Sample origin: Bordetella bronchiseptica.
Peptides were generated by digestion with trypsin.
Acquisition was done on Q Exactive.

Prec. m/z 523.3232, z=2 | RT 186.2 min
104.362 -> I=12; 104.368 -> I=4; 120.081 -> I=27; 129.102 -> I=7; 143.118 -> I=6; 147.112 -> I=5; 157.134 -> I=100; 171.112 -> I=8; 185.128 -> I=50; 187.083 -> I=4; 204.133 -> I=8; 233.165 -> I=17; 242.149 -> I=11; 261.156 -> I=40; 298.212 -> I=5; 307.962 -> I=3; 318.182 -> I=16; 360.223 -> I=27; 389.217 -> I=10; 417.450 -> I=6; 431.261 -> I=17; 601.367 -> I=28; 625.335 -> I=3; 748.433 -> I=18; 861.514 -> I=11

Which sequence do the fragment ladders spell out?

The precursor ion (m/z 523.3232, charge 2+) has a neutral mass of 1044.632 Da.

y series (read from the C-terminus; start 19.018, water plus a proton):
y1 147.112: +128.094 = K
y2 204.133: +57.021 = G
y3 261.156: +57.023 = G
y4 360.223: +99.067 = V
y5 431.261: +71.038 = A
y7 601.367: +170.106 = a gap that may be A + V, or G + L/I (this step gives no order)
y8 748.433: +147.066 = F
y9 861.514: +113.081 = L/I
Interval from the last y ion to the full peptide (MH+): 184.13 = a gap that may be A + L/I (this step gives no order)

b ions, from the N-terminus, starting at a proton (1.007):
b2 185.128: +184.121 = a gap that may be A + L/I (this step gives no order)
b3 298.212: +113.084 = L/I

Combined: <184.121>LF<170.106>AVGGK. These steps give only the mass of each gap. L stands for leucine or isoleucine, which have the same mass.

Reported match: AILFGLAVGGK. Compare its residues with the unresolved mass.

AI weighs 184.121, for the gap of 184.121.
GL weighs 170.106, for the gap of 170.106.
Its calculated mass is 1044.633 Da, and the precursor gives 1044.632.

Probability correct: 99%
Explained peaks: imm F = 120.081; y1-H2O = 129.102; int GL-CO = 143.118; y1 = 147.112; a2 = 157.134; int GL = 171.112; b2 = 185.128; y2 = 204.133; int GLA = 242.149; y3 = 261.156; b3 = 298.212; int LFG = 318.182; y4 = 360.223; int FGLA = 389.217; y5 = 431.261; y7 = 601.367; y8 = 748.433; y9 = 861.514